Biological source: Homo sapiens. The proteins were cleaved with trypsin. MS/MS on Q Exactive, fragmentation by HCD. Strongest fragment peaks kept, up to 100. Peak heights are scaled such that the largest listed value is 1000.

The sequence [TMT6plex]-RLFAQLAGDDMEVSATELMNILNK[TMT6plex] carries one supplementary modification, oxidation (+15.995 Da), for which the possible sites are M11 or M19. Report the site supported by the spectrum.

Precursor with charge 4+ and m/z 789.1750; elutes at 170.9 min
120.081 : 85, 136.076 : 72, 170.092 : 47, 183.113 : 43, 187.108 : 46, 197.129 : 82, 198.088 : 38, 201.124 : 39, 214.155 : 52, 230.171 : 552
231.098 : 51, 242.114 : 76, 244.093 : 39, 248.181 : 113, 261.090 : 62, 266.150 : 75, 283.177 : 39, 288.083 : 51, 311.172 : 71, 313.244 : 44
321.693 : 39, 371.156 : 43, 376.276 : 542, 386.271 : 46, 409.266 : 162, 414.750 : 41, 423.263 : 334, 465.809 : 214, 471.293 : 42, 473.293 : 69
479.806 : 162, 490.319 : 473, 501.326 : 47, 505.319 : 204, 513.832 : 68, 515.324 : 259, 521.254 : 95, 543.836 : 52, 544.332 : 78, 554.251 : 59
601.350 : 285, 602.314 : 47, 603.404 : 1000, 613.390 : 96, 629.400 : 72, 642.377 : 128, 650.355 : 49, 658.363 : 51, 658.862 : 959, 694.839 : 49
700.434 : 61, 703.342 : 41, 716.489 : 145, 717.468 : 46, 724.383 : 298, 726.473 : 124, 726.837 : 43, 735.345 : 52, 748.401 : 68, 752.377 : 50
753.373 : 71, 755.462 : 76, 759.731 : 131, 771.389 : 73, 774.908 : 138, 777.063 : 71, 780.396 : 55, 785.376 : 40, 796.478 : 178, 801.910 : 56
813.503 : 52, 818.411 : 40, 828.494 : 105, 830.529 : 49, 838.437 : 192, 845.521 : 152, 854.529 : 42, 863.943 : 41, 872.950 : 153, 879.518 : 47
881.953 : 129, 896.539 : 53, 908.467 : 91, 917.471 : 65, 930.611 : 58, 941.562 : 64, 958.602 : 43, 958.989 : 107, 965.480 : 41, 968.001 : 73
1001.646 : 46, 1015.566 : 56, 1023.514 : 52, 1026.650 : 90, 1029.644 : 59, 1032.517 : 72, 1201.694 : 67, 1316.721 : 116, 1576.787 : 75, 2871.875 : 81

b11^2+ at 724.383, b13^2+ at 838.437 and b14^2+ at 881.953 will fit M19 but will not fit M11. The residue carrying it is M19: [TMT6plex]-RLFAQLAGDDMEVSATELM[Oxidation]NILNK[TMT6plex].

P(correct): 0.99
Peak assignments: 120.081 imm. F, 187.108 int. VS, 230.171 tag ion, 231.098 int. TE, 244.093 int. AGD, 261.090 int. ME, 288.083 int. GDD, 376.276 y1, 386.271 b1, 414.750 b5-17^2+, 423.263 b5^2+, 471.293 b6-17^2+, 473.293 y2-17, 479.806 b6^2+, 490.319 y2, 515.324 b7^2+, 543.836 b8^2+, 601.350 b9^2+, 603.404 y3, 629.400 b3-17, 650.355 b10-17^2+, 658.862 b10^2+, 700.434 b4-17, 716.489 y4, 717.468 b4, 724.383 b11^2+, 780.396 b12-17^2+, 813.503 y5-17, 828.494 b5-17, 830.529 y5, 838.437 b13^2+, 845.521 b5, 872.950 b14-18^2+, 881.953 b14^2+, 908.467 b15-18^2+, 917.471 b15^2+, 930.611 a6, 958.602 b6, 958.989 b16-18^2+, 968.001 b16^2+, 1001.646 a7, 1023.514 b17-18^2+, 1026.650 y7-64, 1029.644 b7, 1032.517 b17^2+, 1201.694 b9, 1316.721 b10, 1576.787 b12